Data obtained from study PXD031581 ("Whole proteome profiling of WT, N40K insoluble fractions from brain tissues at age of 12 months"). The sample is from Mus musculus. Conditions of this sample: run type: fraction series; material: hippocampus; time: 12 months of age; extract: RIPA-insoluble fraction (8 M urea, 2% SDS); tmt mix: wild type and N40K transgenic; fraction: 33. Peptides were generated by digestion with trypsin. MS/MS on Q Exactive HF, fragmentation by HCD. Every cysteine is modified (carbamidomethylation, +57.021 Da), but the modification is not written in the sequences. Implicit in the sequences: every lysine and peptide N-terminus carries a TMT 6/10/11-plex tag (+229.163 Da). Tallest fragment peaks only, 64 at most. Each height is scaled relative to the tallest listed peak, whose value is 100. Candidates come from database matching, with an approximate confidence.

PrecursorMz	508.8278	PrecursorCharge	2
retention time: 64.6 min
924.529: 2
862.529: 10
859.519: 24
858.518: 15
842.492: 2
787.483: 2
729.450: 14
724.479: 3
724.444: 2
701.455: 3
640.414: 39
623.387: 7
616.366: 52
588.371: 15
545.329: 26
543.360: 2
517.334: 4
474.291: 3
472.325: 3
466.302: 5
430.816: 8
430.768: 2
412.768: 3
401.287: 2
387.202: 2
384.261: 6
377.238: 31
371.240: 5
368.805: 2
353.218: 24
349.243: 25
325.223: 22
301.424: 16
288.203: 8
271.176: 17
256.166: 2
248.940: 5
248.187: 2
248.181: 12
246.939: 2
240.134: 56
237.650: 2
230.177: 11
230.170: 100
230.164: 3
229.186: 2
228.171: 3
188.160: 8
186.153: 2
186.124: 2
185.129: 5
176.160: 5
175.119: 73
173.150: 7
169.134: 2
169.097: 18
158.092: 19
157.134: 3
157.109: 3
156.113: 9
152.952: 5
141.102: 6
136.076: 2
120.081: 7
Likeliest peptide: FPAAILR, 0.99
Elemental formula: C46[13C]4H82N11[15N]O10; Calculated mass: 1015.6381 Da; Mass error: +2.9 ppm; Bond coverage: 6 of 6; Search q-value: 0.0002; Protein: Probable ATP-dependent RNA helicase DDX41 (Ddx41, Q91VN6); Species: Mus musculus
Fragment annotation: 120.081 -> immonium F, 141.102 -> internal PA-CO, 157.109 -> y1-H2O, 157.134 -> internal AI-CO, 158.092 -> y1-NH3, 169.097 -> internal PA, 175.119 -> y1, 185.129 -> internal AI, 230.170 -> whole tag, 240.134 -> internal PAA, 256.166 -> internal AAI, 271.176 -> y2-NH3, 288.203 -> y2, 349.243 -> a1, 353.218 -> internal PAAI, 377.238 -> b1, 384.261 -> y3-NH3, 401.287 -> y3, 466.302 -> internal PAAIL, 472.325 -> y4, 474.291 -> b2, 517.334 -> a3, 543.360 -> y5, 545.329 -> b3, 588.371 -> a4, 616.366 -> b4, 623.387 -> y6-NH3, 640.414 -> y6, 701.455 -> a5, 729.450 -> b5